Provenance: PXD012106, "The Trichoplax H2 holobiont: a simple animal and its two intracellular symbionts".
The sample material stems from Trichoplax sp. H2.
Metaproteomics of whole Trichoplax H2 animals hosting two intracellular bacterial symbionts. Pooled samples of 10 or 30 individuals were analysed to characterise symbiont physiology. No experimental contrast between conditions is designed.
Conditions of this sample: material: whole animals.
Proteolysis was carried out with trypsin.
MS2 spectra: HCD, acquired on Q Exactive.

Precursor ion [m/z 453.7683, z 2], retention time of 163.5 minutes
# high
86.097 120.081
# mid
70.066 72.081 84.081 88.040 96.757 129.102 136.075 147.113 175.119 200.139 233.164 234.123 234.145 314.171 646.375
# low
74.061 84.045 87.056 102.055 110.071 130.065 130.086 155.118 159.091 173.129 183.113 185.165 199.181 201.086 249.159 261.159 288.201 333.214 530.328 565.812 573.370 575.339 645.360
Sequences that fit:
1. LFAELVSK: 99%
Mods: none
Peak labels: {"y1": 147.113, "y2": 234.145, "y3": 333.214, "y5": 575.339, "y6": 646.375, "b2": 261.159, "y1-H2O": 129.102, "y1-NH3": 130.086, "a2": 233.164, "int AE": 201.086, "int AEL": 314.171, "immonium V": 72.081, "immonium E-H2O": 84.045, "immonium K-NH3": 84.081, "immonium L/I": 86.097, "immonium E": 102.055, "immonium F": 120.081}